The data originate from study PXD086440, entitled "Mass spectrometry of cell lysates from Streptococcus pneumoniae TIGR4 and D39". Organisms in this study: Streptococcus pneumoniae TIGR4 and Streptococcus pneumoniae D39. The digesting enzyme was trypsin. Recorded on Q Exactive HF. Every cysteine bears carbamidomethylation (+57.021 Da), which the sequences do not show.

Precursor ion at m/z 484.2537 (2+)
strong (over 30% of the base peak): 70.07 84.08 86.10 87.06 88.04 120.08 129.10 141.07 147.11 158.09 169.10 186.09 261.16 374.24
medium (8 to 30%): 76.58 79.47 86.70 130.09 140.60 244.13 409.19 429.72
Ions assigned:
y1 +K	147.11
y2 +N	261.16
y3 +I	374.24
b2 +NA	186.09
y1-H2O	129.10
y1-NH3	130.09
y2-NH3	244.13
a1	87.06
a2	158.09
internal NFF	409.19
Imm-K-NH3	84.08
Imm-L/I	86.10
Imm-F	120.08
Leading candidate: NANFFINK
Reliability: 0.98
Modified residues: none
Formula: C45H66N12O12
Calculated mass: 966.4923 Da
Intensity explained: 69%
Bond coverage: 4 of 7
Protein: Oligopeptide transport ATP-binding protein AmiF (amiF, P18766)
Protein positions: 27-34
Stretches of unproven order: N1-A2, N3-F5